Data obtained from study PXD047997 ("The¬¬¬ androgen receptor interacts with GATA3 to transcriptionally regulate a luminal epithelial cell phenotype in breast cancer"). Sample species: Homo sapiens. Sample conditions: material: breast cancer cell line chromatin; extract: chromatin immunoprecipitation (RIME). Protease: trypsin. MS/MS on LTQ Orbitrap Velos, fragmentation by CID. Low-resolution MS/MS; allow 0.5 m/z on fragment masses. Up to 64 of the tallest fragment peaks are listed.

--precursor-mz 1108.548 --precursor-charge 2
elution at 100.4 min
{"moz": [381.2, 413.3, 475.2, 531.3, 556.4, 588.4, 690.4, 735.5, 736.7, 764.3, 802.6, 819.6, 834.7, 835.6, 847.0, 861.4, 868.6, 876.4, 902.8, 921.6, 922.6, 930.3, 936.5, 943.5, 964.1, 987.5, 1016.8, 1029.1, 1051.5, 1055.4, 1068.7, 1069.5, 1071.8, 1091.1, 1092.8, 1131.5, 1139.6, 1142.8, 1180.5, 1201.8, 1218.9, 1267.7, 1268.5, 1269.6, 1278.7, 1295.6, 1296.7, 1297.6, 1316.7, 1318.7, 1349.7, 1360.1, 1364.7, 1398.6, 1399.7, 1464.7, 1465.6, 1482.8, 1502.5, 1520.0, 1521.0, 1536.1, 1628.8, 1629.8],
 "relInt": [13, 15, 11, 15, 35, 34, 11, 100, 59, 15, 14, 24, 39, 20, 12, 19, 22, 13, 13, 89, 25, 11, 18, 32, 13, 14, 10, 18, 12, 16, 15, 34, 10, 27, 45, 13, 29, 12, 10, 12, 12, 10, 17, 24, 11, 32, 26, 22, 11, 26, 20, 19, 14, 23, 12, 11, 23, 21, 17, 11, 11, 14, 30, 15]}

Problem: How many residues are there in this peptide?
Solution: Length: 19 residues.

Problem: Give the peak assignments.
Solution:
531.3 y(4)+
588.4 y(5)+
735.5 y(6)+
834.7 y(7)+
921.6 y(8)+
1068.7 y(9)+
1139.6 y(10)+
819.6 b(7)+
1295.6 b(11)+
1628.8 b(14)+
1131.5 b(10)-NH3+
1278.7 b(11)-NH3+
1364.7 b(12)-H2O+
1464.7 b(13)-NH3+
1267.7 a(11)+
736.7 y(6)+ 13C
835.6 y(7)+ 13C
922.6 y(8)+ 13C
1296.7 b(11)+ 13C
1629.8 b(14)+ 13C

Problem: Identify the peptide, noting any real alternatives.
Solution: YVSNELLEEAFSVFGQVER
Estimated confidence: confident
Lower-ranked matches: n/a

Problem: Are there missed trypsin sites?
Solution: The peptide contains none.